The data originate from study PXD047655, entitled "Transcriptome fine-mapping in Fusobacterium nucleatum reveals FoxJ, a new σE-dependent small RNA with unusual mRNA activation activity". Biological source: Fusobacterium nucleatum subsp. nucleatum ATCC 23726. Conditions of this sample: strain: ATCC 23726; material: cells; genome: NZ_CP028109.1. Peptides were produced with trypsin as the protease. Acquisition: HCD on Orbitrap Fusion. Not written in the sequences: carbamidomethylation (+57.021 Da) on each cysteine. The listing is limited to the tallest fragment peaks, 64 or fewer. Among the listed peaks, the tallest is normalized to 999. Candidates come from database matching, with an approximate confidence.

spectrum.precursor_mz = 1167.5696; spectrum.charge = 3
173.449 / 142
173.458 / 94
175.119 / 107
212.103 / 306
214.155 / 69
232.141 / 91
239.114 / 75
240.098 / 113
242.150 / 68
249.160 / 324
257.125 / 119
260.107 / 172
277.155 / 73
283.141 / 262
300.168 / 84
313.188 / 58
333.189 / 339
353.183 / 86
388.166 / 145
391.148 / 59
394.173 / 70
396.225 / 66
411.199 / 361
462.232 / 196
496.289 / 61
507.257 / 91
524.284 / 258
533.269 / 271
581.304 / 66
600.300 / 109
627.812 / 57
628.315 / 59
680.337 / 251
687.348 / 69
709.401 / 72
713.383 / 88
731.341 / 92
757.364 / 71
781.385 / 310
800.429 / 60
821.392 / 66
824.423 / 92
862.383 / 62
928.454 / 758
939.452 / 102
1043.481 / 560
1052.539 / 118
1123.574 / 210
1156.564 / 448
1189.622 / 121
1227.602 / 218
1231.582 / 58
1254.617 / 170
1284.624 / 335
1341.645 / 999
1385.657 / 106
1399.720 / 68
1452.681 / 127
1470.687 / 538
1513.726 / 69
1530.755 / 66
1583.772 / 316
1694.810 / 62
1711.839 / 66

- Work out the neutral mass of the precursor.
  Using (m/z − 1.00728) × 3, the mass is 3499.687 Da.

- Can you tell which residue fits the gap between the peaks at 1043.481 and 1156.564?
  Observed difference: 113.083. Matching residue: leucine or isoleucine (L/I). Residue mass: 113.084.

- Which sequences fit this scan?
  LYPNAQLGKDDLAMMQQLEGGALDFTFAETGR (99%)

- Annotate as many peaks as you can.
  175.119	y1
232.141	y2
333.189	y3
462.232	y4
533.269	y5
680.337	y6
781.385	y7
928.454	y8
1043.481	y9
1156.564	y10
1227.602	y11
1284.624	y12
1341.645	y13
1470.687	y14
1583.772	y15
1711.839	y16
277.155	b2
687.348	b6
800.429	b7
1399.720	b13
1530.755	b14
1452.681	y14-H2O
1694.810	y16-NH3
1513.726	b14-NH3
249.160	a2
212.103	internal PN
214.155	internal QL-CO
242.150	internal QL
257.125	internal QQ
260.107	internal MQ
283.141	internal PNA
313.188	internal AQL
388.166	internal MQQ
391.148	internal MMQ
411.199	internal PNAQ
524.284	internal PNAQL
581.304	internal PNAQLG

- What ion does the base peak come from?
  At m/z 1341.645 the ion is y13, which denotes the last 13 residues (GGALDFTFAETGR), charge 1+.

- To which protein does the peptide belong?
  Sialic acid-binding periplasmic protein SiaP (siaP, D5RBC6), residues 62 to 93.

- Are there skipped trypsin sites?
  Yes, 1; the enzyme did not cut after K9.